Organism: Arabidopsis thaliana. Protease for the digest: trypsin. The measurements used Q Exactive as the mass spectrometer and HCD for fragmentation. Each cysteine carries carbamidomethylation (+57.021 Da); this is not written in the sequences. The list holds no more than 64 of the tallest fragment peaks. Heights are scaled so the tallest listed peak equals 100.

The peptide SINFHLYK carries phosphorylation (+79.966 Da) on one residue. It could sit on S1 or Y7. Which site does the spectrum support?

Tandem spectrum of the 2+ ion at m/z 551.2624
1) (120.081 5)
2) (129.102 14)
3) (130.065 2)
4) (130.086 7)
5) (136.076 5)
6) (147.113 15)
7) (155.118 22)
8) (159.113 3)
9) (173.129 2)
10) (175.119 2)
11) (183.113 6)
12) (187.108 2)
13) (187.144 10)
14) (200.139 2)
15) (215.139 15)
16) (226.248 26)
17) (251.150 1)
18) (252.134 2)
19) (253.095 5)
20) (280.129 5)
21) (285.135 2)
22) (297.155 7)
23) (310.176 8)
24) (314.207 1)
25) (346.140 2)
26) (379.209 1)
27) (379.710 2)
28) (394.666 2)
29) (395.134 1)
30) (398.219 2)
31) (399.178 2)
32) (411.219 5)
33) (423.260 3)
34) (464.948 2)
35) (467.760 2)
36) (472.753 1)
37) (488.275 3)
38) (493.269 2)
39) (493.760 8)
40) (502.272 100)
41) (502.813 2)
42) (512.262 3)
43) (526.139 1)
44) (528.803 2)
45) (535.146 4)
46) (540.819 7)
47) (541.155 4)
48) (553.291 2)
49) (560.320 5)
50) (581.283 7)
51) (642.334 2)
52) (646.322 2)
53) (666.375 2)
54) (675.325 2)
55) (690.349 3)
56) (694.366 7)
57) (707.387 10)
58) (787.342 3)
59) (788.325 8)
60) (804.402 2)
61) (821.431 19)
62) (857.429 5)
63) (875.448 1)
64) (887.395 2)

Site = S1; peptide = S[Phospho]INFHLYK. y2 at 310.176, y5 at 707.387 and y6 at 821.431 can be matched with the modification on S1, but not with it on Y7.

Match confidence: 0.99
Peak identities: Imm-F = 120.081, y1-H2O = 129.102, y1-NH3 = 130.086, Imm-Y = 136.076, y1 = 147.113, b2-H3PO4 = 183.113, HL internal = 251.150, a2 = 253.095, FH internal = 285.135, b3-H3PO4 = 297.155, y2 = 310.176, b3 = 395.134, FHL internal = 398.219, NFH internal = 399.178, y6++ = 411.219, y3 = 423.260, y7++ = 467.760, precursor-H3PO4++ = 502.272, INFH internal = 512.262, y4 = 560.320, b5-H3PO4 = 581.283, b6-H3PO4 = 694.366, y5 = 707.387, y6-NH3 = 804.402, y6 = 821.431, b7-H3PO4 = 857.429